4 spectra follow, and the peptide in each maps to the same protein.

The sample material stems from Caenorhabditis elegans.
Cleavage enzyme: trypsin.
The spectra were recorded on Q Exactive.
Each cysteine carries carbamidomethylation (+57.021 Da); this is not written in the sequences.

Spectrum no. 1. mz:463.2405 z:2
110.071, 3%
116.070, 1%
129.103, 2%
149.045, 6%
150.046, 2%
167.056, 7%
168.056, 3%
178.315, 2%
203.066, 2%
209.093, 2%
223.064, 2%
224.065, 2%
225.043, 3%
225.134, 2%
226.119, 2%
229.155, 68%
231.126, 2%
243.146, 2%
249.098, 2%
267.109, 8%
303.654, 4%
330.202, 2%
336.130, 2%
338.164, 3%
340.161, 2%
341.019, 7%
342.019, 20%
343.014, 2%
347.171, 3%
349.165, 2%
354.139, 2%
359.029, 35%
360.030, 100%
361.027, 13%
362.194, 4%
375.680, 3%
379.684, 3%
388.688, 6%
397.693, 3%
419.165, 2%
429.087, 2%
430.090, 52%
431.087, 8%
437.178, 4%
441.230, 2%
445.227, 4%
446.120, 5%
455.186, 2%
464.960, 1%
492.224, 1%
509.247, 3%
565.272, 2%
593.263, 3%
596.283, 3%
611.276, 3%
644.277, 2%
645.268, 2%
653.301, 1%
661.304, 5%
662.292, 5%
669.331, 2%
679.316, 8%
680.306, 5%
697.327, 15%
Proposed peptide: NKHESTPL
Confidence in the match: confident
Fragment matches: 110.071 is imm H, 225.134 is b2-H2O, 226.119 is b2-NH3, 229.155 is y2, 243.146 is b2, 330.202 is y3, 336.130 is int. HES-H2O, 340.161 is b6-H2O^2, 349.165 is b6^2, 354.139 is int. HES, 362.194 is b3-H2O, 388.688 is b7-H2O^2, 397.693 is b7^2, 455.186 is int. HEST, 492.224 is b4-NH3, 509.247 is b4, 596.283 is b5, 669.331 is a6, 679.316 is b6-H2O, 680.306 is b6-NH3, 697.327 is b6

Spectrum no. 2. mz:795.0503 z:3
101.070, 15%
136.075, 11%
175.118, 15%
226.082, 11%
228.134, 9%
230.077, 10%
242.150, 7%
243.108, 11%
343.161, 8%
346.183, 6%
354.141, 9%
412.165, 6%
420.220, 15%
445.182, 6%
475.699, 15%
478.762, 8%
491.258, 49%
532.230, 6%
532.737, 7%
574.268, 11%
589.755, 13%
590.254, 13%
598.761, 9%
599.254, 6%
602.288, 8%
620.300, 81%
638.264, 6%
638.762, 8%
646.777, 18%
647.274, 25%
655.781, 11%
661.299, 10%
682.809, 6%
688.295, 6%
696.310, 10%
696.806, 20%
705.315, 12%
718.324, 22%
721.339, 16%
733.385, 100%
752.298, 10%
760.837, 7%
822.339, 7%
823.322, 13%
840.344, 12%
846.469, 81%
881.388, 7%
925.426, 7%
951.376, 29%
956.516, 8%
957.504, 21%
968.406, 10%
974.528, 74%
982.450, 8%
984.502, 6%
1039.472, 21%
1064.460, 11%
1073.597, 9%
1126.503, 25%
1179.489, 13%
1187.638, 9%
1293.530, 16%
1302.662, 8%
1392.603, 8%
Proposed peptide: QNQTCHAQLDNVQLIEASSAR
Confidence in the match: confident
Fragment matches: 101.070 is a1, 175.118 is y1, 226.082 is b2-NH3, 228.134 is int. VQ, 230.077 is int. DN, 242.150 is int. QL, 243.108 is b2, 343.161 is int. LDN, 354.141 is b3-NH3, 412.165 is b7-NH3^2, 420.220 is y4, 475.699 is b8-H2O^2, 478.762 is y9-H2O^2, 491.258 is y5, 532.737 is b9-NH3^2, 589.755 is b10-H2O^2, 590.254 is b10-H2O^2 13C, 598.761 is b10^2, 602.288 is y6-H2O, 620.300 is y6, 646.777 is b11-H2O^2, 647.274 is b11-NH3^2, 655.781 is b11^2, 696.310 is b12-H2O^2, 696.806 is b12-NH3^2, 705.315 is b12^2, 733.385 is y7, 760.837 is b13-NH3^2, 822.339 is b7-H2O, 823.322 is b7-NH3, 840.344 is b7, 846.469 is y8, 951.376 is b8-NH3, 956.516 is y9-H2O, 957.504 is y9-NH3, 968.406 is b8, 974.528 is y9, 1064.460 is b9-NH3, 1073.597 is y10, 1179.489 is b10-NH3, 1187.638 is y11, 1293.530 is b11-NH3, 1302.662 is y12, 1392.603 is b12-NH3
Further peaks fit a co-eluting peptide: GGGGGGYGSGGSSYGSGGGSYGSGGGGGGGR/3 at m/z 795.32, with 346.183 is y4, 574.268 is y8, 661.299 is y9, 718.324 is y10, 881.388 is y11

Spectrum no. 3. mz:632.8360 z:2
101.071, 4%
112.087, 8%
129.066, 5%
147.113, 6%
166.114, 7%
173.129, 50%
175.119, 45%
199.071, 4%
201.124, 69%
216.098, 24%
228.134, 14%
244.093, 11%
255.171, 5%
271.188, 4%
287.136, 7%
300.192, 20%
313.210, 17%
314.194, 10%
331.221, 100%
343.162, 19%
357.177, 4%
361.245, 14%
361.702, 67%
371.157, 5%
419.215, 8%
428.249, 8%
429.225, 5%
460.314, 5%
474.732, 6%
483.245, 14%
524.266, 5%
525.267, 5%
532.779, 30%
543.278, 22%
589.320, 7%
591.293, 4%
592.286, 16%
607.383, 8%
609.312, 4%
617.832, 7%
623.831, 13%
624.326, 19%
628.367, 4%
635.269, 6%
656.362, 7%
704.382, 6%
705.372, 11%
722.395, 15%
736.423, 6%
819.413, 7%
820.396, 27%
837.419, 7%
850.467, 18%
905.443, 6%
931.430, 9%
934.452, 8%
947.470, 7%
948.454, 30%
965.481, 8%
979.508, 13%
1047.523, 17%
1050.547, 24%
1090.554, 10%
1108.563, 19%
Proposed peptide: SLVQDIYDRR
Confidence in the match: confident
Fragment matches: 101.071 is imm Q, 112.087 is imm R-NH3, 173.129 is a2, 175.119 is y1, 201.124 is b2, 228.134 is int. VQ, 244.093 is int. QD, 300.192 is b3, 313.210 is y2-H2O, 314.194 is y2-NH3, 331.221 is y2, 343.162 is int. VQD, 357.177 is int. QDI, 361.702 is y5^2, 419.215 is y6^2, 428.249 is b4, 429.225 is y3-NH3, 474.732 is y7-NH3^2, 483.245 is y7^2, 524.266 is y8-NH3^2, 525.267 is b5-H2O, 532.779 is y8^2, 543.278 is b5, 589.320 is y9^2, 592.286 is y4-NH3, 609.312 is y4, 623.831 is precursor-H2O^2, 624.326 is precursor-NH3^2, 628.367 is a6, 656.362 is b6, 704.382 is y5-H2O, 705.372 is y5-NH3, 722.395 is y5, 820.396 is y6-NH3, 837.419 is y6, 934.452 is b8, 947.470 is y7-H2O, 948.454 is y7-NH3, 965.481 is y7, 1047.523 is y8-NH3, 1090.554 is b9
Further peaks fit a co-eluting peptide: TNAENEFVTIK/2 at m/z 633.32, with 147.113 is y1, 216.098 is b2, 287.136 is b3, 361.245 is y3, 460.314 is y4, 607.383 is y5, 736.423 is y6, 850.467 is y7, 979.508 is y8, 1050.547 is y9

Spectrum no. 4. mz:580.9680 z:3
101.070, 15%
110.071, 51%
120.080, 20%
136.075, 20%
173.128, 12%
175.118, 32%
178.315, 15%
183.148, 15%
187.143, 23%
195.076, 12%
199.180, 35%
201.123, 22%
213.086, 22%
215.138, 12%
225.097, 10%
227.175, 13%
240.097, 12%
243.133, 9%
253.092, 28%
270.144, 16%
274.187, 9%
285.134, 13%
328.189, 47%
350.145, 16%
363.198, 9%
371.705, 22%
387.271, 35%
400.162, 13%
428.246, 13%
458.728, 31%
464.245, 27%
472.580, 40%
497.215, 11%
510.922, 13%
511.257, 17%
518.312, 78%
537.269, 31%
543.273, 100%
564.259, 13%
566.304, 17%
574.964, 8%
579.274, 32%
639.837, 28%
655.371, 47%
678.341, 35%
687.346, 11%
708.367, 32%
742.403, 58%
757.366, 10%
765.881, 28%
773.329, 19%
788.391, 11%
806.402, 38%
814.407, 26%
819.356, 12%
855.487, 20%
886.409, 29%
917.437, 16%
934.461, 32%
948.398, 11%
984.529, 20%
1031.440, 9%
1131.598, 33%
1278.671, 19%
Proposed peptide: LPDHFFEISHMLVR
Confidence in the match: confident
Fragment matches: 110.071 is imm H, 120.080 is imm F, 173.128 is int. IS-CO, 175.118 is y1, 183.148 is a2, 201.123 is int. IS, 213.086 is int. PD, 215.138 is int. EI-CO, 225.097 is int. SH, 243.133 is int. EI, 253.092 is int. DH, 274.187 is y2, 285.134 is int. HF, 328.189 is y5^2, 350.145 is int. PDH, 371.705 is y6^2, 387.271 is y3, 400.162 is int. DHF, 428.246 is y7^2, 472.580 is y11^3, 497.215 is int. PDHF, 510.922 is y12^3, 511.257 is y12^3 13C, 518.312 is y4, 537.269 is int. FFEI, 543.273 is y13^3, 566.304 is y9^2, 574.964 is precursor-H2O^3, 639.837 is y10^2, 655.371 is y5, 708.367 is y11^2, 742.403 is y6, 757.366 is b6, 765.881 is y12^2, 773.329 is int. PDHFFE, 814.407 is y13^2, 855.487 is y7, 886.409 is b7, 984.529 is y8, 1131.598 is y9, 1278.671 is y10

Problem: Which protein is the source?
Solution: Probable DNA replication complex GINS protein PSF2 (psf-2, O62193).

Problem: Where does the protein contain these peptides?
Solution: LPDHFFEISHMLVR (88-101), SLVQDIYDRR (115-124), QNQTCHAQLDNVQLIEASSAR (138-158), NKHESTPL (173-180).

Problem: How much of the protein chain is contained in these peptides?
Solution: Coverage = 53/180 residues = 29%.